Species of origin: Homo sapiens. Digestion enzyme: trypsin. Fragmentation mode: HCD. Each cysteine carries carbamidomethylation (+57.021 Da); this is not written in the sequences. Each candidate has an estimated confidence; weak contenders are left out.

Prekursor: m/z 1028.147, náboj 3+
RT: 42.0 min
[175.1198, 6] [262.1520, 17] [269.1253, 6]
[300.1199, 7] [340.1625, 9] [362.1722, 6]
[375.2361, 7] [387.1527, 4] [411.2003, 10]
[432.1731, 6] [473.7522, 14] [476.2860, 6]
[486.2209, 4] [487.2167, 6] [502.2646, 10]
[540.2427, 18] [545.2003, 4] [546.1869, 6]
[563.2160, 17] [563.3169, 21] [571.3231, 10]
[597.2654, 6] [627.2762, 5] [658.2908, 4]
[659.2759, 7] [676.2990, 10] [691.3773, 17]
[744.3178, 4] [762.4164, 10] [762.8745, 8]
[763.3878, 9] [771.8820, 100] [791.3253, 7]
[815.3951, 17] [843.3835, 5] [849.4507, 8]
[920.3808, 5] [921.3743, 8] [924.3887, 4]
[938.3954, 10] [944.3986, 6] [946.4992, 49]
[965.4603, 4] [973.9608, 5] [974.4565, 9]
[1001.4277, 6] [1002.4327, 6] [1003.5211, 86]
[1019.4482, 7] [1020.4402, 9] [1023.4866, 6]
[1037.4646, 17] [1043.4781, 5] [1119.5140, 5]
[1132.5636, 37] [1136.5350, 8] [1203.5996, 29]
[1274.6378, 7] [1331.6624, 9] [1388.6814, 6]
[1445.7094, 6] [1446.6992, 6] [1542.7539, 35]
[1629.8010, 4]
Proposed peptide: STENMIDFVVTDTSPGGGAAEGPSAQSTISR (almost certain, 99%)
Modified residues: none; Calculated mass: 3081.4197 Da; Backbone bonds with an ion: 26 of 30; Protein match: E3 ubiquitin-protein ligase pellino homolog 3 (PELI3, Q8N2H9); Location: 156-186; Protein's organism: Homo sapiens; Precursor neutral mass: 3081.419 Da
Marked peaks: [(175.1198, "y1"), (262.1520, "y2"), (269.1253, "internal PGGG"), (300.1199, "b3-H2O"), (340.1625, "internal PGGGA"), (362.1722, "internal DFV"), (375.2361, "y3"), (411.2003, "internal PGGGAA"), (432.1731, "b4"), (473.7522, "y9++"), (476.2860, "y4"), (502.2646, "y10++"), (545.2003, "b5-H2O"), (546.1869, "b5-NH3"), (563.2160, "b5"), (563.3169, "y5"), (658.2908, "b6-H2O"), (659.2759, "b6-NH3"), (676.2990, "b6"), (691.3773, "y6"), (762.4164, "y7"), (762.8745, "y17-H2O++"), (771.8820, "y17++"), (791.3253, "b7"), (815.3951, "y18++"), (849.4507, "y8"), (920.3808, "b8-H2O"), (921.3743, "b8-NH3"), (938.3954, "b8"), (946.4992, "y9"), (965.4603, "y29+++"), (973.9608, "y21++"), (974.4565, "y21++ 13C"), (1003.5211, "y10"), (1019.4482, "b9-H2O"), (1020.4402, "b9-NH3"), (1023.4866, "y22++"), (1037.4646, "b9"), (1119.5140, "b10-NH3"), (1132.5636, "y11"), (1136.5350, "b10"), (1203.5996, "y12"), (1274.6378, "y13"), (1331.6624, "y14"), (1388.6814, "y15"), (1445.7094, "y16"), (1542.7539, "y17"), (1629.8010, "y18")]